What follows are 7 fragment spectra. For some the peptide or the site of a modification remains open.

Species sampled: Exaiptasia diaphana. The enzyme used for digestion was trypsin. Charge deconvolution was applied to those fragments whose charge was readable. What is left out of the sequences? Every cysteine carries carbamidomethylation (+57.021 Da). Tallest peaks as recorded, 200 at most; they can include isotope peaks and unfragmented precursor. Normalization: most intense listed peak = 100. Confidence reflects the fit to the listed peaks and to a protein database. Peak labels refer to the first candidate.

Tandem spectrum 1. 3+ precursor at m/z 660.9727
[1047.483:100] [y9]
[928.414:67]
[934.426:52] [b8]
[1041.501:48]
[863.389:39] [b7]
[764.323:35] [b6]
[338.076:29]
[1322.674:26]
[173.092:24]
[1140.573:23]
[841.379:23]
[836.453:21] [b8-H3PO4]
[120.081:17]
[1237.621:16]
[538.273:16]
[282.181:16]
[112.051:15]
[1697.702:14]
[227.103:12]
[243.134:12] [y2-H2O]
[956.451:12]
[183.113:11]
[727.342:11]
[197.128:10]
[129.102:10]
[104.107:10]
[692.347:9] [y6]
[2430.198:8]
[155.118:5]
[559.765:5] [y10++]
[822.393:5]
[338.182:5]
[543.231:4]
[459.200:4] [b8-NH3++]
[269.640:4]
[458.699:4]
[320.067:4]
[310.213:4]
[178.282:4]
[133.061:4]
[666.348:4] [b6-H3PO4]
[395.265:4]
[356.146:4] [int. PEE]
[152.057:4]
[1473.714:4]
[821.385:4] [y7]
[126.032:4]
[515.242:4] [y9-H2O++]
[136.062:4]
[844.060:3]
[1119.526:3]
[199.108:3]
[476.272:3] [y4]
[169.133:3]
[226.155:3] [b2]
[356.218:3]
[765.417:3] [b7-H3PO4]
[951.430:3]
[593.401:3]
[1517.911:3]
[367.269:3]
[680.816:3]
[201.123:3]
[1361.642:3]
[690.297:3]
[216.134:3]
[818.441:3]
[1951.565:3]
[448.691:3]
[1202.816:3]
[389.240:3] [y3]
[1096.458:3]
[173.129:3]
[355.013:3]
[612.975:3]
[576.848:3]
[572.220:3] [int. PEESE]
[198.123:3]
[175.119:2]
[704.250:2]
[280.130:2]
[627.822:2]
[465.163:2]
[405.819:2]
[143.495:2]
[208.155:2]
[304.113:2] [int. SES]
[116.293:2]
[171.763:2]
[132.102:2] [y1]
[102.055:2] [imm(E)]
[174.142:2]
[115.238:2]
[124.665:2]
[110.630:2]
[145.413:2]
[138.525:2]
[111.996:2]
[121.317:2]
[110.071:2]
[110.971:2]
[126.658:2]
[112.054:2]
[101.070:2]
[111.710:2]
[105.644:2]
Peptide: KPS[Phospho]LEEVAPEESESKEL, high, 99%
Calculated monoisotopic mass: 1979.8976 Da
Bonds covered: 9 of 16
Measured neutral mass: 1979.896 Da

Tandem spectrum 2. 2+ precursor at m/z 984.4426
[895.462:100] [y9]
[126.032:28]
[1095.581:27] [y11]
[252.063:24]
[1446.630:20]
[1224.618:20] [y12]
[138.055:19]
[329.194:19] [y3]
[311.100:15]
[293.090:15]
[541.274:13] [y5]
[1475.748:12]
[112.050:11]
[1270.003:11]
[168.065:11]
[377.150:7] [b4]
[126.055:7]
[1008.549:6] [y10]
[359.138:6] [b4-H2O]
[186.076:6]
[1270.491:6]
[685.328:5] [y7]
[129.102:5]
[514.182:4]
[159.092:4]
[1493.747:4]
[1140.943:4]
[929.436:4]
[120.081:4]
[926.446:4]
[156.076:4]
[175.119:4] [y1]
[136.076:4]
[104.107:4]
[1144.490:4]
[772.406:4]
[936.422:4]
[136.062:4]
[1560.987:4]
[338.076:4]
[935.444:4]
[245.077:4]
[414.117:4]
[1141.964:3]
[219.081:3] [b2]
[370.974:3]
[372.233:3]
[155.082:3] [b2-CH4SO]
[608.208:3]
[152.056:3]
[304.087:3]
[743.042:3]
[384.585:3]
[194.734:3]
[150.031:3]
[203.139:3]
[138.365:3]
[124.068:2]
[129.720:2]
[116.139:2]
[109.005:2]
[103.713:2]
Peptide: AM[Oxidation]SASS[Phospho]LESLPLGSPDGPR, low, 55% / AM[Oxidation]SAS[Phospho]SLESLPLGSPDGPR, low, 45%
Measured neutral mass: 1966.871 Da

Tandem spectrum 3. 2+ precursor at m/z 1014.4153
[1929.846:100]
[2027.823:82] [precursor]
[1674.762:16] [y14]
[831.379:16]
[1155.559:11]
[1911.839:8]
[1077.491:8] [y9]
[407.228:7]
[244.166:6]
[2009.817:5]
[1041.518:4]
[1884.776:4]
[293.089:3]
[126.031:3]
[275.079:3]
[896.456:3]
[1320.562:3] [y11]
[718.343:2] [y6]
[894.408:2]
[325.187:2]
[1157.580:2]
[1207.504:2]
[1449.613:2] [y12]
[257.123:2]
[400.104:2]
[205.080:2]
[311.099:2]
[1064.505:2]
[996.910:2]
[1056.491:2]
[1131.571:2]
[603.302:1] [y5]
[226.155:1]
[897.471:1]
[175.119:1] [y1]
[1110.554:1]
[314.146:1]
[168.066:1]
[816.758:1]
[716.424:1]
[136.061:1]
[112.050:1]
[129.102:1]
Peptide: [Acetyl]-S[Phospho]GSPKENEPFDDAVEER, medium, 70% / [Acetyl]-SGS[Phospho]PKENEPFDDAVEER, very low, 20%
Measured neutral mass: 2026.816 Da

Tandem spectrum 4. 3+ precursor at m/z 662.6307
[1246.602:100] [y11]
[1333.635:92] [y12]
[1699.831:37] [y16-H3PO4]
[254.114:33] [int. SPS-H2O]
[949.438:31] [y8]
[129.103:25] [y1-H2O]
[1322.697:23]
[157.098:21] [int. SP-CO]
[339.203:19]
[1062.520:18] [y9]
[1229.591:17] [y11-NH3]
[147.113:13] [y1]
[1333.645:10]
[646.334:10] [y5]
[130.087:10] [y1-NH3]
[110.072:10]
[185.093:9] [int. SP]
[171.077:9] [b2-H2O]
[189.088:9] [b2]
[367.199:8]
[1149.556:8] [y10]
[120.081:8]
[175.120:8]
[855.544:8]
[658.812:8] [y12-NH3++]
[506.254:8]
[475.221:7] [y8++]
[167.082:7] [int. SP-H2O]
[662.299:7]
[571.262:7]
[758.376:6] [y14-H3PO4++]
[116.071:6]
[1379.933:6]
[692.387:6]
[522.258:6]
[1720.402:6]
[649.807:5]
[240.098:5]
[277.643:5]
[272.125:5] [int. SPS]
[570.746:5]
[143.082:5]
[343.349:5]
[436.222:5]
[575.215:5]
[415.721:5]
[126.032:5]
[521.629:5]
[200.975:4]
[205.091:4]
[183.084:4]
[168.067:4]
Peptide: STSPS[Phospho]ISPSLSTDRNNDK, low, 50% / STS[Phospho]PSISPSLSTDRNNDK, very low, 35% / STSPSIS[Phospho]PSLSTDRNNDK, very low, 15%
Measured neutral mass: 1984.870 Da

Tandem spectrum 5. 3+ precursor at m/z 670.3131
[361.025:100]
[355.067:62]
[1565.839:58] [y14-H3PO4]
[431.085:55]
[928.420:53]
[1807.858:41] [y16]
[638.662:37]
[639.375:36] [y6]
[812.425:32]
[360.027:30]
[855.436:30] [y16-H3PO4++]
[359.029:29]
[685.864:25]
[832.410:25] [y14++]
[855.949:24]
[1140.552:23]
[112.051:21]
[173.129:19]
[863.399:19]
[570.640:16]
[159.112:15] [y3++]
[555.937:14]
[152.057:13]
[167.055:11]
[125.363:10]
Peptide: SNSGPVS[Phospho]PIQRS[Phospho]PPQIGK, low, 40% / SNS[Phospho]GPVS[Phospho]PIQRSPPQIGK, very low, 10% / SNS[Phospho]GPVSPIQRS[Phospho]PPQIGK, very low, 5% / other, low, 45%
Measured neutral mass: 2007.917 Da

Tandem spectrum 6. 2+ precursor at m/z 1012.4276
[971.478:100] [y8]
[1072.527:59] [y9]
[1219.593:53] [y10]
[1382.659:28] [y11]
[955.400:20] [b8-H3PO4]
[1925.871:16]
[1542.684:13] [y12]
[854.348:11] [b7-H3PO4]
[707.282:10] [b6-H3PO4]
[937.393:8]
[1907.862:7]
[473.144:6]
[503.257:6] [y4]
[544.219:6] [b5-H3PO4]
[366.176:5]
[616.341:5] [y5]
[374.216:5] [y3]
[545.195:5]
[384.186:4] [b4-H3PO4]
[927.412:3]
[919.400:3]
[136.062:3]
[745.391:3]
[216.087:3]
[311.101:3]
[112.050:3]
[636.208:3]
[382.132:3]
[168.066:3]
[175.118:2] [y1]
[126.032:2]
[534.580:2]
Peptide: VS[Phospho]SQCYFTPEEIEQAR, medium, 65% / VSS[Phospho]QCYFTPEEIEQAR, very low, 35%
Measured neutral mass: 2022.841 Da

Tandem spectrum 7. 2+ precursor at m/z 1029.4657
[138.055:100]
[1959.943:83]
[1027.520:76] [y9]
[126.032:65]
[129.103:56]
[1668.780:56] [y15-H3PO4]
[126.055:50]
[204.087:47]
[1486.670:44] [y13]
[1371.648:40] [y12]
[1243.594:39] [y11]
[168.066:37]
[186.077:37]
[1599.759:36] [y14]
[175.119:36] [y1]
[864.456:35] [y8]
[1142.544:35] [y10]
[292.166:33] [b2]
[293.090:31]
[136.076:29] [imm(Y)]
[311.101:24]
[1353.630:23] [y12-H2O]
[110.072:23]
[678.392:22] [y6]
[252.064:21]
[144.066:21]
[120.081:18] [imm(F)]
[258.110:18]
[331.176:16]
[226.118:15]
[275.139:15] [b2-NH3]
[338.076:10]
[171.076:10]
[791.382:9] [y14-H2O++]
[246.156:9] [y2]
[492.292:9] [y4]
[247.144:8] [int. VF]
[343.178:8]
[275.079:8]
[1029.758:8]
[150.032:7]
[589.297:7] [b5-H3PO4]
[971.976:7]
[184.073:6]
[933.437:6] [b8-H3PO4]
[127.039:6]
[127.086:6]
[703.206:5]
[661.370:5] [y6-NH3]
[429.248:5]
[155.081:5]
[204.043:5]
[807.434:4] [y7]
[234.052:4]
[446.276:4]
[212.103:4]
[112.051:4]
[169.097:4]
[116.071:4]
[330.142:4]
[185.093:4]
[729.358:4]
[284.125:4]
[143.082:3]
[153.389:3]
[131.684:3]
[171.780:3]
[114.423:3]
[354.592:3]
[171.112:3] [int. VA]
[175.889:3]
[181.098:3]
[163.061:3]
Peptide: KYS[Phospho]LDQTDYGESVFVAR, high, 99%
Calculated monoisotopic mass: 2056.9143 Da
Bonds covered: 13 of 16
Measured neutral mass: 2056.917 Da